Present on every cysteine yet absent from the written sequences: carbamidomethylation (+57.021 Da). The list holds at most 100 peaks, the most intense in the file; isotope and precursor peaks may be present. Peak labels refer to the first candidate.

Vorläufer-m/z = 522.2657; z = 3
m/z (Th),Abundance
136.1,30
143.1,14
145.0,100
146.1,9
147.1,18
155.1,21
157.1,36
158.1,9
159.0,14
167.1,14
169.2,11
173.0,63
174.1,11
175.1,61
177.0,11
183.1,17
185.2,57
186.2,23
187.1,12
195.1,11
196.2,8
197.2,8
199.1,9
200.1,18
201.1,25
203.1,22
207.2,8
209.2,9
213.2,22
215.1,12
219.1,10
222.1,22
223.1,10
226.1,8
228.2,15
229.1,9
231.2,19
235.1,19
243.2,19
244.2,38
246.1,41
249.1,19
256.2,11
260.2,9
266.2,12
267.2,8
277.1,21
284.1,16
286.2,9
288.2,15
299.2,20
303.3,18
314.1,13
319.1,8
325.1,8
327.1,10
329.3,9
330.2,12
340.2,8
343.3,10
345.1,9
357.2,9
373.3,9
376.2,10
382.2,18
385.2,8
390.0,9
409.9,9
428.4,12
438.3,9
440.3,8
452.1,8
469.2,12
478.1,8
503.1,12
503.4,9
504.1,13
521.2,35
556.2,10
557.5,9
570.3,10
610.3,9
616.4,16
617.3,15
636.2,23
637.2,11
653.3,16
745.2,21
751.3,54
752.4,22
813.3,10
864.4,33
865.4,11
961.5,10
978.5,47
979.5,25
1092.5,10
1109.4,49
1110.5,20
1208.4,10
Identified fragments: y1+ at 175.1, y2+ at 303.3, y5+ at 636.2, y5++ at 319.1, y6+ at 751.3, y7+ at 864.4, y8+ at 978.5, y9+ at 1109.4, b2+ at 173.0, b3+ at 244.2, b4+ at 357.2, y1-H2O+ at 157.1, b2-H2O+ at 155.1, b3-H2O+ at 226.1, b4-NH3+ at 340.2, a2+ at 145.0, y5+ M+1 at 637.2, y6+ M+1 at 752.4, y7+ M+1 at 865.4, y8+ M+1 at 979.5, y9+ M+1 at 1110.5
Peptide call: TAALVMNIDDMSKR (prob. 99%)
Mods: none | Molecular formula: C64H113N19O22S2 | Intensity explained: 37% | Cleavages seen: 10 of 13 | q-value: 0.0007 | Taxon: Escherichia coli | Residues whose order the peaks leave open: T1-A2, D10-S12

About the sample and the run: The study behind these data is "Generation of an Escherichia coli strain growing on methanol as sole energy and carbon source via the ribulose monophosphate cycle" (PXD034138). The specimen is from Escherichia coli. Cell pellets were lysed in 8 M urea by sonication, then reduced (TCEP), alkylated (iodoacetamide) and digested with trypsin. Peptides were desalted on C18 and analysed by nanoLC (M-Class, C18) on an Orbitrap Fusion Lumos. Experimental condition: material: cells. Peptides were generated by digestion with trypsin. The experiment used Orbitrap Fusion Lumos as its mass spectrometer. Fragment m/z values are accurate only to about 0.5.